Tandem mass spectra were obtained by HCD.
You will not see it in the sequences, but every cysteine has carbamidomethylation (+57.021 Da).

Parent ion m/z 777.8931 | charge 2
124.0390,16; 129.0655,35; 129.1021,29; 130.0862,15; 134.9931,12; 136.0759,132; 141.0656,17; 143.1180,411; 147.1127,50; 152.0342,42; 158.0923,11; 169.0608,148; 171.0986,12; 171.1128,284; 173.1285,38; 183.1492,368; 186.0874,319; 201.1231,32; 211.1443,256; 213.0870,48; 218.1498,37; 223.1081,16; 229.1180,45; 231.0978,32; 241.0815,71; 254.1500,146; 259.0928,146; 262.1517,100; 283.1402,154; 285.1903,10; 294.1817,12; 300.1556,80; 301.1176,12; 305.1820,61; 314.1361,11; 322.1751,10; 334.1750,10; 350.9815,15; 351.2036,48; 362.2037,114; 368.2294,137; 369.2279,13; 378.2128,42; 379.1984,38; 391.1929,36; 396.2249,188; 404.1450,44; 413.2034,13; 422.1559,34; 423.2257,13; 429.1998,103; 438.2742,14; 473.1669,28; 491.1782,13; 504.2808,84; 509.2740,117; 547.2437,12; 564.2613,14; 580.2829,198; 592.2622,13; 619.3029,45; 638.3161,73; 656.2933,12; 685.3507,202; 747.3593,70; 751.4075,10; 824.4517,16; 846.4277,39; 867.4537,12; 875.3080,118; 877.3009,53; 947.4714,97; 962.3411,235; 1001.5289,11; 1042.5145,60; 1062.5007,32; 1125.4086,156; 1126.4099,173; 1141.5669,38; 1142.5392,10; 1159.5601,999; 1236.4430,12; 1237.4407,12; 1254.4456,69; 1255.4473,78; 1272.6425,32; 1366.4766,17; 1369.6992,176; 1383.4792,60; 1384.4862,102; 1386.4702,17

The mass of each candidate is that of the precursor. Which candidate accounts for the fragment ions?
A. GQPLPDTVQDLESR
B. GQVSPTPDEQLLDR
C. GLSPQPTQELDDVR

(A)
Matched fragment ions of the b and y series: 16 for A, 3 for B and 1 for C.

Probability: 0.99
Fragment matches:
* 158.0923 = a2
* 169.0608 = b2-NH3
* 173.1285 = internal-TV-CO
* 183.1492 = internal-PL-CO
* 186.0874 = b2
* 201.1231 = internal-TV
* 211.1443 = internal-PL
* 213.0870 = internal-PD
* 229.1180 = internal-DL
* 262.1517 = y2
* 283.1402 = b3
* 314.1361 = internal-PDT
* 368.2294 = a4
* 378.2128 = b4-H2O
* 379.1984 = b4-NH3
* 391.1929 = y3
* 396.2249 = b4
* 413.2034 = internal-PDTV
* 423.2257 = internal-PLPD
* 504.2808 = y4
* 580.2829 = y10²⁺
* 619.3029 = y5
* 685.3507 = y12²⁺
* 747.3593 = y6
* 846.4277 = y7
* 947.4714 = y8
* 1062.5007 = y9
* 1142.5392 = y10-NH3
* 1159.5601 = y10
* 1272.6425 = y11
* 1369.6992 = y12